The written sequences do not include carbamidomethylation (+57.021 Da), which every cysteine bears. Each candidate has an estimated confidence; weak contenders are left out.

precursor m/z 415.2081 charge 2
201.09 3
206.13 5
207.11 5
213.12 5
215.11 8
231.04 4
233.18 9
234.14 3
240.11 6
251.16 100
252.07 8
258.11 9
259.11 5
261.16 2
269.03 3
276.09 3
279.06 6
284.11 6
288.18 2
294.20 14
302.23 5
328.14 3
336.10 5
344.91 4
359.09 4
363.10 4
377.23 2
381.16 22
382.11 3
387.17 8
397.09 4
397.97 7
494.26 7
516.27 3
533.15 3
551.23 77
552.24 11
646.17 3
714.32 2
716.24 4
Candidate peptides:
#1 DYGLSFK [confident, 99%]
Monoisotopic mass: 828.4018 Da
Mass error: -0.1 ppm
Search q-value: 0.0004
Organism: Bacillus subtilis
Stretches of unproven order: F6-K7
Ions assigned: 251.16 = a2 | 279.06 = b2 | 294.20 = y2 | 336.10 = b3 | 381.16 = y3 | 382.11 = y3 13C | 494.26 = y4 | 551.23 = y5 | 552.24 = y5 13C | 714.32 = y6

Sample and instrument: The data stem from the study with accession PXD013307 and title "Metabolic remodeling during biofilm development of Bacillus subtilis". Derived from Bacillus subtilis subsp. subtilis NCIB 3610 = ATCC 6051 = DSM 10. Experimental condition: strain: NCIB 3610; material: pellicle biofilm cells; time: 32 h. enzyme=trypsin. The data were collected using HCD fragmentation. The fragment scans are low resolution (about ±0.5 m/z).